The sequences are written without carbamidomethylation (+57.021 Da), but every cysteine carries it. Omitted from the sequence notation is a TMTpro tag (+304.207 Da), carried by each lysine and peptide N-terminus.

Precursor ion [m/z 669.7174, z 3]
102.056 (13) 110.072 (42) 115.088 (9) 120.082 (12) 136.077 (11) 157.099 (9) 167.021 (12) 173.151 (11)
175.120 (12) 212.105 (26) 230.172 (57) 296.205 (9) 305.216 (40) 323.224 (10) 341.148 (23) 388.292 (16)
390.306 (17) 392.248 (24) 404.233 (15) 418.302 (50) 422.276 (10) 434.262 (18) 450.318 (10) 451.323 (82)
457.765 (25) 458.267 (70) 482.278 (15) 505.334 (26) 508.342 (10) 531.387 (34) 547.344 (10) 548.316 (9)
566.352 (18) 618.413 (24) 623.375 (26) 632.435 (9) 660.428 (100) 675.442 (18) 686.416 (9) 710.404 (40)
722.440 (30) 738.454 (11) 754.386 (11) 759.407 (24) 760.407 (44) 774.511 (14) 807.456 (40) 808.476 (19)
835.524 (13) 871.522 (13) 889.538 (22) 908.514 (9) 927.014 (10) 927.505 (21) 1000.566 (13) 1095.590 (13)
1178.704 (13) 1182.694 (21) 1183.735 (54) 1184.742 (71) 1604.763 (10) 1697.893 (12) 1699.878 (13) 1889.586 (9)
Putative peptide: IIEPNEVTPSGDK (prob. 99%)
Mods: only the fixed ones | Theoretical neutral mass: 2006.1181 Da | Precursor error: +6.1 ppm | Share of listed intensity explained: 38% | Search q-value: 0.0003 | Organism: Mus musculus
What each peak is:
102.056  imm E
305.216  tag ion
341.148  int EPN
390.306  a1
404.233  y5^2
418.302  b1
451.323  y1
531.387  b2
566.352  y2
623.375  y3
632.435  a3
660.428  b3
710.404  y4
807.456  y5
871.522  b5
908.514  y6
1000.566  b6
1182.694  b8-18
Likely interfering peptide: SLIGVDK [z=2] - b2 505.334, b4 675.442, y4 722.440, b5 774.511, y5 835.524, b6 889.538

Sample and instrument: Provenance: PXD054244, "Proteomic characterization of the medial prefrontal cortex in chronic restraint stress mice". This sample is of Mus musculus origin. Recorded for this sample: material: medial prefrontal cortex. For digestion, trypsin was used. For these measurements the instrument was Orbitrap Fusion Lumos.